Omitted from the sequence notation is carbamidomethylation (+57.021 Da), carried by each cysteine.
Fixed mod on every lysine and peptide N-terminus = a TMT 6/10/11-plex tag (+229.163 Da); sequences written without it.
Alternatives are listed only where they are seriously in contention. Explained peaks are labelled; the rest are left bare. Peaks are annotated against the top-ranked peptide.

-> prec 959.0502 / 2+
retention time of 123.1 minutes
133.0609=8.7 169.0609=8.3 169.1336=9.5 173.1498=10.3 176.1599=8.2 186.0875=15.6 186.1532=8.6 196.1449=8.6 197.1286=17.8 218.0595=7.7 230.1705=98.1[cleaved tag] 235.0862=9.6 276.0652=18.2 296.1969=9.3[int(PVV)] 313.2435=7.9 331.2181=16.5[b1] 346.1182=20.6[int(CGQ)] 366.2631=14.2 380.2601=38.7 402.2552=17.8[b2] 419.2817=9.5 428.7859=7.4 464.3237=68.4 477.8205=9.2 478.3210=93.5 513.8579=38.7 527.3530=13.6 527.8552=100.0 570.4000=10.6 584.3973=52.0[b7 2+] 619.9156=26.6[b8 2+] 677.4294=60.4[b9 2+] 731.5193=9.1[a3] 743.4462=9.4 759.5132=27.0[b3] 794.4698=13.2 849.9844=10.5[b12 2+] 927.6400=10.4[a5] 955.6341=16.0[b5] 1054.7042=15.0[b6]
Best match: TAKPVVIADCGQIS
Certainty: high
Intensity explained: 41%
Bonds covered: 9 of 13
Measured neutral mass: 1916.086 Da
Residues whose order the peaks leave open: P4-V5, C10-Q12, I13-S14

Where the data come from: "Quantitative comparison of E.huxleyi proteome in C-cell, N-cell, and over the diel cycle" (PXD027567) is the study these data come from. The sample originates from Emiliania huxleyi. The protease here was trypsin. Fragmentation by HCD; spectra measured on Q Exactive HF.